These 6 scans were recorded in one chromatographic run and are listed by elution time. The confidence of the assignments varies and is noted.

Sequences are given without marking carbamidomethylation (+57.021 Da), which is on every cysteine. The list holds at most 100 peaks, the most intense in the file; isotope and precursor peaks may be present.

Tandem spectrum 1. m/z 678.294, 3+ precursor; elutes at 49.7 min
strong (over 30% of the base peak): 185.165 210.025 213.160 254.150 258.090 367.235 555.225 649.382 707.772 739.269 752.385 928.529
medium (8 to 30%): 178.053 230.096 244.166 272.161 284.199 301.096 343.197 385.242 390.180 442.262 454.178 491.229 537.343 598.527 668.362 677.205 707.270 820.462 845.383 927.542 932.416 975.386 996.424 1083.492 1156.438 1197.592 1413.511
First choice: IVATTAPCCSGDMITCM[+15.9949]K via the M+1 peak
Estimated probability: 85%
Competing matches: anything else [15%]
Molecular formula: C80H138N22O29S5
Calculated monoisotopic mass: 2030.8604 Da
Species: Salmo salar
Peaks accounted for:
a_2 185.165
b_2 213.160
VAT-H2O internal 254.150
VAT internal 272.161
b_3 284.199
b_4-H2O 367.235
b_4 385.242
y_3-CH4SO 390.180
y_3 454.178
y_4-CH4SO 491.229
y_4 555.225
PCCSGD internal 677.205

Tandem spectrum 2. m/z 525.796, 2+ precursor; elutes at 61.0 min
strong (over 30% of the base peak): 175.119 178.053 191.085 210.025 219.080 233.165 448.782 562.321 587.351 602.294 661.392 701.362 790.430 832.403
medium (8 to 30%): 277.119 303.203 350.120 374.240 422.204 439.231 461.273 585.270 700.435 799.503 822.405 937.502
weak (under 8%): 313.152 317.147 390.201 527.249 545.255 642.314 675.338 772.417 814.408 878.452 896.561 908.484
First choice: LFEVTSAGVK
Estimated probability: 99%
Molecular formula: C48H79N11O15
Calculated monoisotopic mass: 1049.5757 Da
Peaks accounted for:
a_2 233.165
y_3 303.203
TSAG internal 317.147
y_4 374.240
b_3 390.201
y_5 461.273
y_6 562.321
y_7 661.392
y_8-H2O 772.417
y_8 790.430
y_9 937.502

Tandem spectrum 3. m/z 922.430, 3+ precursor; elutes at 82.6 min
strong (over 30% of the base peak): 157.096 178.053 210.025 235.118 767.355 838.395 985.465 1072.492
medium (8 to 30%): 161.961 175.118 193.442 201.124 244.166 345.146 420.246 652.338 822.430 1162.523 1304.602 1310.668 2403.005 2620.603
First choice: GVSSEEANFKHTYEISFADMTTTAK via the M+1 peak
Estimated probability: 90%
Molecular formula: C120H182N30O43S
Calculated monoisotopic mass: 2763.2698 Da
Species: Salmo salar
Peaks accounted for:
b_2 157.096
y_2-NH3 201.124
y_4 420.246
y_6 652.338
y_7 767.355
y_8 838.395
y_9 985.465
y_10 1072.492
y_23 2+ 1304.602

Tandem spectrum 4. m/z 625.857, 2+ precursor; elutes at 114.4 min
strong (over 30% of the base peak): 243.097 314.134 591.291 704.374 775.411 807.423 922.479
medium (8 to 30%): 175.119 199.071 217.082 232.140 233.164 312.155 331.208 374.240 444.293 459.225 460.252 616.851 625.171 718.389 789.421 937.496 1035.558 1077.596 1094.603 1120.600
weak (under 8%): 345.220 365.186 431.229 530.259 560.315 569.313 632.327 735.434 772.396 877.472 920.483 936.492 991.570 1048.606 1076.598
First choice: ISLSVLGDVLGR + a sodium ion in place of a proton (+21.982 Da) (site open)
Estimated probability: 90%
Species: Salmo salar
Peaks accounted for:
y_1 175.119
y_2 232.140
y_3 345.220
y_4 444.293
y_9-H2O 2+ 460.252
y_11-H2O 2+ 560.315
y_11 2+ 569.313
prec-H2O 2+ 616.851
b_8-H2O 789.421
b_8 807.423
y_9-NH3 920.483
y_9 937.496
a_11 1048.606
b_11 1076.598
b_11 13C 1077.596
y_11-NH3 1120.600

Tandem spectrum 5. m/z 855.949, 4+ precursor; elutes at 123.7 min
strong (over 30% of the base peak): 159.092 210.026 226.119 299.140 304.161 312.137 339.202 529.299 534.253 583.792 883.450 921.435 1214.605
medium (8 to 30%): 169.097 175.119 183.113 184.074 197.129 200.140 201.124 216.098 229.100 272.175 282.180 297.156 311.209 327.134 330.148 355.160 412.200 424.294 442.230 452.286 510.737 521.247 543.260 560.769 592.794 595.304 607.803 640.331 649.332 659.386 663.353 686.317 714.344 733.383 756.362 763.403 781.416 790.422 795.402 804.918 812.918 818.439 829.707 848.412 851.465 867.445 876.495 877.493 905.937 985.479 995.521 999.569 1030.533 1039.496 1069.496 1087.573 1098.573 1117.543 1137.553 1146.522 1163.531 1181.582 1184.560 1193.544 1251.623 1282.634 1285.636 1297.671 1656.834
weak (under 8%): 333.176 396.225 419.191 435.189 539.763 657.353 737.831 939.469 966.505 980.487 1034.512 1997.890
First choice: no peptide assigned

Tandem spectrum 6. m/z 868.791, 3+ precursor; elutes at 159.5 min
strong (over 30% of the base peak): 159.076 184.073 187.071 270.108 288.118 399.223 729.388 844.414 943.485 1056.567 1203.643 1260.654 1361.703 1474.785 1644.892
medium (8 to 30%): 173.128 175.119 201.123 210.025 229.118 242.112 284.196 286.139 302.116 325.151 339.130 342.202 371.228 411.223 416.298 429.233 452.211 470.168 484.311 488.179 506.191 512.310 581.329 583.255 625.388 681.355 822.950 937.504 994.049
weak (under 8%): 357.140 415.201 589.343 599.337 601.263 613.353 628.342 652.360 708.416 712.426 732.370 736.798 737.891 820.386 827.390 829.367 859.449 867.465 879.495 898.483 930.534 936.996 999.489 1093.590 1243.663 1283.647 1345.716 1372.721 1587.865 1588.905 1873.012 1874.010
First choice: DATMSILDIGLLTGFIVDTD[-18.0106]DLKR
Estimated probability: 45%
Competing matches: DATMSILDIGLLTGFIVDTDD[-18.0106]LKR [45%]
Peaks accounted for under the best match:
a_2 159.076
SI-CO internal 173.128
y_1 175.119
b_2 187.071
SI internal 201.123
LD internal 229.118
b_3-H2O 270.108
IGL internal 284.196
DIG internal 286.139
b_3 288.118
ILD internal 342.202
LDIG internal 399.223
y_3 416.298
SILD internal 429.233
b_5-H2O 488.179
b_5 506.191
b_6-H2O 601.263
y_5 628.342
y_12 2+ 681.355
y_6 729.388
y_13 2+ 737.891
y_15 2+ 822.950
y_7-NH3 827.390
b_8-H2O 829.367
y_7 844.414
y_16 2+ 879.495
y_17 2+ 936.996
y_17 2+ 13C 937.504
y_8 943.485
b_10-H2O 999.489
y_9 1056.567
y_10 1203.643
b_12 1243.663
y_11 1260.654
y_12 1361.703
y_13 1474.785
y_14 1587.865
y_15 1644.892
y_17 1873.012
y_17 13C 1874.010

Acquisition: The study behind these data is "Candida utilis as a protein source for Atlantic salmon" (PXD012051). Sample species: Salmo salar. Experimental condition: material: blood plasma. Digestion was done with trypsin. For these measurements the instrument was Q Exactive.